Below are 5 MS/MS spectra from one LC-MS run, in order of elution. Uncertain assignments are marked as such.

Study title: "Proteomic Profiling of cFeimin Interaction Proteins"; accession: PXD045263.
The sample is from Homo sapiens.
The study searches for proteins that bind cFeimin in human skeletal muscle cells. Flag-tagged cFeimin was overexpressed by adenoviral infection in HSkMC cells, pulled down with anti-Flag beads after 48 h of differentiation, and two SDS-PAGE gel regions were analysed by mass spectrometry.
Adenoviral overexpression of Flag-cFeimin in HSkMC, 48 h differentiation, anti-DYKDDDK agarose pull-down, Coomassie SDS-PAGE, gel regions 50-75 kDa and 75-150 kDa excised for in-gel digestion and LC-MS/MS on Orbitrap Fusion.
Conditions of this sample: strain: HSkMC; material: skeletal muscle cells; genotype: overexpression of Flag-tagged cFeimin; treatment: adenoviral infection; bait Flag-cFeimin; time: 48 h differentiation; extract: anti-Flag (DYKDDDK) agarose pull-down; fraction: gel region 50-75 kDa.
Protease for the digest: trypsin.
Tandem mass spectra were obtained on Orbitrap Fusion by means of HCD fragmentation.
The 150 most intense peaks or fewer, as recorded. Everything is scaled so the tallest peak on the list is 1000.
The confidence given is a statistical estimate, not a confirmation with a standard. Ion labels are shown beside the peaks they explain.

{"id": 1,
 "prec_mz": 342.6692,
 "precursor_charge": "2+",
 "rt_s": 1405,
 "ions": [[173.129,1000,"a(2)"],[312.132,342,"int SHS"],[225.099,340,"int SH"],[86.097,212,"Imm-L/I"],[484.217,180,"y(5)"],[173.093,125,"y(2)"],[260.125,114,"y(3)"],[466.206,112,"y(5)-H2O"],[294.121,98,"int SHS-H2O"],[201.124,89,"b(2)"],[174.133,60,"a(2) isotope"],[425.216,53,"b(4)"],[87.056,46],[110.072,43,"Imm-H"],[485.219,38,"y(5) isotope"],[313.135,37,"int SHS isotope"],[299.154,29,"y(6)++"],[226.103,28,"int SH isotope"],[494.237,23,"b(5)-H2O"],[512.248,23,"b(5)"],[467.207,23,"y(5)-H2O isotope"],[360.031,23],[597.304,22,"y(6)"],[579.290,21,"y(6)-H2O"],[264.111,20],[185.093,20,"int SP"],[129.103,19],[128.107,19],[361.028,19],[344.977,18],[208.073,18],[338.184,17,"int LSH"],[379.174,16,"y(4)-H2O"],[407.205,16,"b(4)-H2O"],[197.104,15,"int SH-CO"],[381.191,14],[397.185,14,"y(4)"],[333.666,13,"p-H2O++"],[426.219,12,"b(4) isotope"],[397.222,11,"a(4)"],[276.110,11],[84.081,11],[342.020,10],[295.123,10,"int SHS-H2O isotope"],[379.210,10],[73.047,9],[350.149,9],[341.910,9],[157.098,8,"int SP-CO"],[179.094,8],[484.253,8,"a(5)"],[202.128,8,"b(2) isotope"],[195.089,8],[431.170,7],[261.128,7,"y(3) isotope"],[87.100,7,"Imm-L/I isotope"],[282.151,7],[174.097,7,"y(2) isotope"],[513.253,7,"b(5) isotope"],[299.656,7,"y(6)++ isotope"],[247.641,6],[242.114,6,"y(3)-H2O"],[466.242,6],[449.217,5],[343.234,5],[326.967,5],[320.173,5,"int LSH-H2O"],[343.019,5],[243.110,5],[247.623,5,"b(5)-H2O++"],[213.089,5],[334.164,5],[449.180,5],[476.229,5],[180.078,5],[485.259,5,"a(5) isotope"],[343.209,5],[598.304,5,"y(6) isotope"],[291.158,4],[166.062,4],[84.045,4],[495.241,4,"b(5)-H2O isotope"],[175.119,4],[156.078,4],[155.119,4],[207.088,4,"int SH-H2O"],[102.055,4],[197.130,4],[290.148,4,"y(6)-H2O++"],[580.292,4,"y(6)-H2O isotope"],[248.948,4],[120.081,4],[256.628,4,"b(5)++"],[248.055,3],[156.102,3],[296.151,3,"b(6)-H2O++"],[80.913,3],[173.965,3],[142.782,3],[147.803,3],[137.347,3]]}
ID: SLSHSPG
ID confidence: near certain
Precursor error: -0.0 ppm | Matched intensity: 89% | Cleavages seen: 5 of 6 | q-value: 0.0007 | Order not shown by the fragments: P6-G7

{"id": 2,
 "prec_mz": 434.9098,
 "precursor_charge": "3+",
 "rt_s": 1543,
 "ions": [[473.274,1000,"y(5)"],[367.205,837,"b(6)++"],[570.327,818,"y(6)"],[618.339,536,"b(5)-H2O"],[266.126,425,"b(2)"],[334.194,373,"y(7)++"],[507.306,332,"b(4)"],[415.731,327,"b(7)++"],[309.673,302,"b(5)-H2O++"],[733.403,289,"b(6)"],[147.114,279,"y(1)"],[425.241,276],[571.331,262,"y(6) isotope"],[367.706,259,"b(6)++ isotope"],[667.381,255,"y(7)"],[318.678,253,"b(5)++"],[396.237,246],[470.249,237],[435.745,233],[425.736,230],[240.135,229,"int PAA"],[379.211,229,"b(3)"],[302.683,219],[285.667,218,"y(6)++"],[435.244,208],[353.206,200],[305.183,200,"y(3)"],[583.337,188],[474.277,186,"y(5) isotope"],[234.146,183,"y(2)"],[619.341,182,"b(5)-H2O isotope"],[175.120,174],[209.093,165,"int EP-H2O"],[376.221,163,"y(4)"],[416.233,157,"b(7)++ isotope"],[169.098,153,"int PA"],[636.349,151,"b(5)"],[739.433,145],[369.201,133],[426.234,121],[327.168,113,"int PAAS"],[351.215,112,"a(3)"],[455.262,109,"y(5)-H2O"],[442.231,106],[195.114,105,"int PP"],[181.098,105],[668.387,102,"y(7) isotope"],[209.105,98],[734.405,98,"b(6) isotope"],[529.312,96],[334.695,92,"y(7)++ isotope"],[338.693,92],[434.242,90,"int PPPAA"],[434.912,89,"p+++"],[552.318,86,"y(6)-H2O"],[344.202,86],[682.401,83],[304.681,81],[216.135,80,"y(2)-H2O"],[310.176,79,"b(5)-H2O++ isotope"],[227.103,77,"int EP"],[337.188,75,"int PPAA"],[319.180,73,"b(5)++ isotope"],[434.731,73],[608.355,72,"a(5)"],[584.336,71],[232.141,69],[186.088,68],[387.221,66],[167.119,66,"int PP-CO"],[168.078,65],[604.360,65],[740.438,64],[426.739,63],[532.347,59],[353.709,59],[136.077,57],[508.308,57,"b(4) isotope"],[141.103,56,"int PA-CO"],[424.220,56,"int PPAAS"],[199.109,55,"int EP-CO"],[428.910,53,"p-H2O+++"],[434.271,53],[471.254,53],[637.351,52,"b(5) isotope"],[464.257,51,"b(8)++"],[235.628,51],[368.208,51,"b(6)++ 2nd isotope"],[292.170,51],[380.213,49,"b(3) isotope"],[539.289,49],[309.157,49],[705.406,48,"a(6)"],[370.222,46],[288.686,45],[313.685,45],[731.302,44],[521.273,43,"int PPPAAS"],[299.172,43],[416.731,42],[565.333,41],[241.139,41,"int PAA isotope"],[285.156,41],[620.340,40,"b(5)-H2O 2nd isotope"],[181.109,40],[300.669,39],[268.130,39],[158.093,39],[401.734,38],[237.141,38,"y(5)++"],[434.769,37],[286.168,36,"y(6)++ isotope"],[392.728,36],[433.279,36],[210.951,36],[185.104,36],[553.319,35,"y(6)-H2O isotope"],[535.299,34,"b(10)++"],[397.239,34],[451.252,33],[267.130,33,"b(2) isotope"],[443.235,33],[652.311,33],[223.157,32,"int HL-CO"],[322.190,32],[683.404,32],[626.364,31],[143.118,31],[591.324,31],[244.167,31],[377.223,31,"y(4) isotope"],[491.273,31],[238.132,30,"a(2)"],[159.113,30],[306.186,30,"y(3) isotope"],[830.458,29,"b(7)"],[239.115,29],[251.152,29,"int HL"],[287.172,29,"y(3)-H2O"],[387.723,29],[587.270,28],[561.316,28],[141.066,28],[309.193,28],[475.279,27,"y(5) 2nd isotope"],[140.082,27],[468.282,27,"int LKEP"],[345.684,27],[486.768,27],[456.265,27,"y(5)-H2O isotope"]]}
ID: [Carbamidomethyl]-AHLKEPPPAASK
ID confidence: toss-up
Alternative assignments: AH[Carbamidomethyl]LKEPPPAASK, long shot
The doubt is over which residue is modified.

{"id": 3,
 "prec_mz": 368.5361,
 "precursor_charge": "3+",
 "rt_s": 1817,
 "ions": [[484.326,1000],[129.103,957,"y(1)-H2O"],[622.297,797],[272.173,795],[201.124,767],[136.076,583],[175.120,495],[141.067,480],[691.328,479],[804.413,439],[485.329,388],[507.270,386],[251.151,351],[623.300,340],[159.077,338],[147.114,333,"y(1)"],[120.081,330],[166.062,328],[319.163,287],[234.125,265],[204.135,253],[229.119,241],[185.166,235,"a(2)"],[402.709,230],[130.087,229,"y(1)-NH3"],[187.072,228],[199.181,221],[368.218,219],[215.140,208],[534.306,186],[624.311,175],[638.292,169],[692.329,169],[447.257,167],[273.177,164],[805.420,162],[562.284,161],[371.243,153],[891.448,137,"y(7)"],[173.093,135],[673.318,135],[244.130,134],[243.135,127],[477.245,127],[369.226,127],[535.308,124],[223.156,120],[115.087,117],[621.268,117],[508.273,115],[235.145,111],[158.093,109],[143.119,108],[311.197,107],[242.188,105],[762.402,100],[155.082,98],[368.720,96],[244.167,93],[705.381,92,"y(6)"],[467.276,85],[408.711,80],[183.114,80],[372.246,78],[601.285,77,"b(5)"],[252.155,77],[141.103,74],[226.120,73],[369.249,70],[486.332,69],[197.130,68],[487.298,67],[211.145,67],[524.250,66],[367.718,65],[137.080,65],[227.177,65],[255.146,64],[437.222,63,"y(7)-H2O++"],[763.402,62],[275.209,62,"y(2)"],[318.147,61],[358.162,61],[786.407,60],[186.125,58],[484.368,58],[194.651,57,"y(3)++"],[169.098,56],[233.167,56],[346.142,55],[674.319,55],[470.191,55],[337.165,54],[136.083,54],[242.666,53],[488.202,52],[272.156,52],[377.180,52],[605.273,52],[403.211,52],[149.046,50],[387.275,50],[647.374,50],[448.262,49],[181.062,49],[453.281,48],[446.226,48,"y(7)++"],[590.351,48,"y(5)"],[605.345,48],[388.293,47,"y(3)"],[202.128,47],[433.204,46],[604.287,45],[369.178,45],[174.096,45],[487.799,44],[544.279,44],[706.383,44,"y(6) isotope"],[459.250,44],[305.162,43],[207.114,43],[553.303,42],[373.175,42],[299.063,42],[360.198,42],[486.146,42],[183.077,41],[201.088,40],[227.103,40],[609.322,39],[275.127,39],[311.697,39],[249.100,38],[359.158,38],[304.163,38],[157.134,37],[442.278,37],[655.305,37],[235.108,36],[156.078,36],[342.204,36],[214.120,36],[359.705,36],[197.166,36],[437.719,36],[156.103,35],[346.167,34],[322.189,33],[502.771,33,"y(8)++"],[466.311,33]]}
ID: VLE[Carbamidomethyl]DSDLKK
ID confidence: long shot
Alternative assignments: VLEDSD[Carbamidomethyl]LKK, long shot; VLED[Carbamidomethyl]SDLKK, long shot
The doubt is over which residue is modified.

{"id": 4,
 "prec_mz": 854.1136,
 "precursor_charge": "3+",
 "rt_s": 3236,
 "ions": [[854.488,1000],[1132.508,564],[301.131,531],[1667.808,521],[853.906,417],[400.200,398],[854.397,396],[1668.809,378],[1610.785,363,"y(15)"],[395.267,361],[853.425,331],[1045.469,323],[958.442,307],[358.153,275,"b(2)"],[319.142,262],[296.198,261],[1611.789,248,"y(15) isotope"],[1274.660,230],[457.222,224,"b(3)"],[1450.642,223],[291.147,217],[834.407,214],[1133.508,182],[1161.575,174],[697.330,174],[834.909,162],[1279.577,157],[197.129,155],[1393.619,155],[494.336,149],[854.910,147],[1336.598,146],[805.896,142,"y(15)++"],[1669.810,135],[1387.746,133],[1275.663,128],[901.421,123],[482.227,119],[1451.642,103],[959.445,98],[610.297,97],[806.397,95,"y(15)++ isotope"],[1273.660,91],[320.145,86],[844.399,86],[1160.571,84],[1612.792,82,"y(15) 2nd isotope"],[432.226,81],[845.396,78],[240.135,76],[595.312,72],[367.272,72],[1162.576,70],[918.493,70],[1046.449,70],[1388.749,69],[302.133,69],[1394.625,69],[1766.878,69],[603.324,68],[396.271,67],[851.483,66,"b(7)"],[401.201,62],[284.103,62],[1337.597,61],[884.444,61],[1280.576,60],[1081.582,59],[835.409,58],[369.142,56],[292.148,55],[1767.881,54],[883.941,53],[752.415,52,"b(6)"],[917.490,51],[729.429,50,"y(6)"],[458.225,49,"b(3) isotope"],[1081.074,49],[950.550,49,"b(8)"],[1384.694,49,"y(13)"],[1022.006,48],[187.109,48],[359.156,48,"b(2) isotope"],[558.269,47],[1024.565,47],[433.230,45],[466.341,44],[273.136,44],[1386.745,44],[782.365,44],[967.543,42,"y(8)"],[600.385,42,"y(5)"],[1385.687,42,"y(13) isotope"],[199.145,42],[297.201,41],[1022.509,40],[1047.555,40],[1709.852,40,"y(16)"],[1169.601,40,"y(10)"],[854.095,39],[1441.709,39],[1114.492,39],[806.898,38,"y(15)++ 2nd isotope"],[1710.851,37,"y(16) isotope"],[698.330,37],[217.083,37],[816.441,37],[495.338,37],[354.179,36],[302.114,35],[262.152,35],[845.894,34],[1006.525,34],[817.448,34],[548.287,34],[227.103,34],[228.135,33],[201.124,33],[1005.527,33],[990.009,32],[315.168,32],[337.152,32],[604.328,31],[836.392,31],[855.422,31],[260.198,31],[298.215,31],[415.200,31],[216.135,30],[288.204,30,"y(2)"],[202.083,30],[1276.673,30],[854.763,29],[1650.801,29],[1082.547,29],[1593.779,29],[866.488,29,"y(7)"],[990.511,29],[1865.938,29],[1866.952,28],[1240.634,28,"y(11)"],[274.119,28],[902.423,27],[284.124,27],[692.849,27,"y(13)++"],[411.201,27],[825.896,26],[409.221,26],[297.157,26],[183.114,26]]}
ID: [Carbamidomethyl]-YHVPVVVVPEGSASDTHEQAILR
ID confidence: toss-up
Alternative assignments: YH[Carbamidomethyl]VPVVVVPEGSASDTHEQAILR, long shot
The doubt is over which residue is modified.

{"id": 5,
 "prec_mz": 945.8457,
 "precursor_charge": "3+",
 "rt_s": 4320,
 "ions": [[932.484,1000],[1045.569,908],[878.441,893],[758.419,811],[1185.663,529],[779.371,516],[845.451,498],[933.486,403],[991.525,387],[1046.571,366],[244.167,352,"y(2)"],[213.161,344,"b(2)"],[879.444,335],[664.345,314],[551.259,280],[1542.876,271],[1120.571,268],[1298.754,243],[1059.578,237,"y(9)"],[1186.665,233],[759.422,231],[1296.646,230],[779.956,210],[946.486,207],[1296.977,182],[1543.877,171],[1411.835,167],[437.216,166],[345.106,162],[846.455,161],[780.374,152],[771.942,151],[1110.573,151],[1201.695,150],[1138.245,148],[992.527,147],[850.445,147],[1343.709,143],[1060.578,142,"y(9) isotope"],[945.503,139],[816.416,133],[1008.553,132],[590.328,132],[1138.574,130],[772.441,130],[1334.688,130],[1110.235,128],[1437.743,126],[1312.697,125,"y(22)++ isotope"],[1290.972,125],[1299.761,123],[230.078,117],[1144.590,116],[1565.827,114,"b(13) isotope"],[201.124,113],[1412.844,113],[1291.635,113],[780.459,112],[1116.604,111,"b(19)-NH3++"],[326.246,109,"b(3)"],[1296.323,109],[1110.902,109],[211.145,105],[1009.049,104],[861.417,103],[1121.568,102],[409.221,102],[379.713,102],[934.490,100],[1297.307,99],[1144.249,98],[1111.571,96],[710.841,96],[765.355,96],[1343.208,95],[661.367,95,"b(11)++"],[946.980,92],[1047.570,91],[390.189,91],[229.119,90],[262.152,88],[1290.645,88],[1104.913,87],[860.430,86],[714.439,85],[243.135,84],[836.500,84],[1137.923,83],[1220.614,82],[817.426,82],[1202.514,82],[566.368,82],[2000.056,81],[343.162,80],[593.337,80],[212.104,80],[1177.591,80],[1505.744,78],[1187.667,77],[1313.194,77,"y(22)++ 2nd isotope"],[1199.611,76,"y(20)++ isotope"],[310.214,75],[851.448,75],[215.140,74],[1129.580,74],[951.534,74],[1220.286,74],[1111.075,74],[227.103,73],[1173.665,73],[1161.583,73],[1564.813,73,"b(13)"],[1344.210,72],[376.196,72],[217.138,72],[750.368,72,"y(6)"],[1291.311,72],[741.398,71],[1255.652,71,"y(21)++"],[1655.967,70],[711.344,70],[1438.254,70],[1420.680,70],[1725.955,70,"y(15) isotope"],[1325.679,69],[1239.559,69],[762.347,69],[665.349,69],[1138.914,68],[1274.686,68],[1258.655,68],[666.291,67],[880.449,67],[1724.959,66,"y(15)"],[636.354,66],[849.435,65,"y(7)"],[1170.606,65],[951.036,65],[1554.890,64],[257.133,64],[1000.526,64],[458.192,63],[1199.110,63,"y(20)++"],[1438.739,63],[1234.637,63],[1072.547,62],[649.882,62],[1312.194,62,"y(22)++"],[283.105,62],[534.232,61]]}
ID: IVLLDESFH[Carbamidomethyl]PLNELVPLVYVEDPK
ID confidence: long shot
Alternative assignments: IVLLDE[Carbamidomethyl]SFHPLNELVPLVYVEDPK, long shot; IVLLD[Carbamidomethyl]ESFHPLNELVPLVYVEDPK, long shot
The doubt is over which residue is modified.